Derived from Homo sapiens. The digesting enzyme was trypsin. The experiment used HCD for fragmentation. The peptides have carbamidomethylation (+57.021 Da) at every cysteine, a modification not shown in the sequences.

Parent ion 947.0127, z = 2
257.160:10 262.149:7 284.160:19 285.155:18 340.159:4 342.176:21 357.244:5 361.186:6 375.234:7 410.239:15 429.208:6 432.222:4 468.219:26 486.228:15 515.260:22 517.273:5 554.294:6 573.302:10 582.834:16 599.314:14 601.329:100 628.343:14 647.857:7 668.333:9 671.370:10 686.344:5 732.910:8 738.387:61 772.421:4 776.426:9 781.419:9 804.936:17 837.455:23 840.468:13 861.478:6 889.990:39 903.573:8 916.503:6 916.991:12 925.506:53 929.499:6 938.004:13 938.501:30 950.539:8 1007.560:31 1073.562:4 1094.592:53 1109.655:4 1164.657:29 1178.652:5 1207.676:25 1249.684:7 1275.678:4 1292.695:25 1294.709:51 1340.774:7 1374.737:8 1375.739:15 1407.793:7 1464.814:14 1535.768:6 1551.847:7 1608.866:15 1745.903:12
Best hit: [Carbamyl]-AGLGSGLSLSGLVHPELSR [0.99]
Elemental formula: C81H137N25O27
Theoretical neutral mass: 1892.0116 Da
Error: -0.4 ppm
Protein: Very long-chain specific acyl-CoA dehydrogenase, mitochondrial (ACADVL, P49748)
Location: 513-531
Taxon: Homo sapiens
Precursor neutral mass: 1892.011 Da
Stretches of unproven order: P15-E16, S18-R19
Peaks accounted for: 257.160 is a3, 262.149 is y2, 285.155 is b3, 342.176 is b4, 375.234 is y3, 429.208 is b5, 468.219 is b6-H2O, 486.228 is b6, 599.314 is b7, 601.329 is y5, 647.857 is y12²⁺, 668.333 is b8-H2O, 686.344 is b8, 732.910 is y14²⁺, 738.387 is y6, 776.426 is y15²⁺, 781.419 is b9-H2O, 804.936 is y16²⁺, 837.455 is y7, 861.478 is y17²⁺, 889.990 is y18²⁺, 938.004 is precursor-H2O²⁺, 938.501 is precursor-NH3²⁺, 950.539 is y8, 1007.560 is y9, 1094.592 is y10, 1207.676 is y11, 1292.695 is b14, 1294.709 is y12, 1407.793 is y13, 1464.814 is y14, 1551.847 is y15, 1608.866 is y16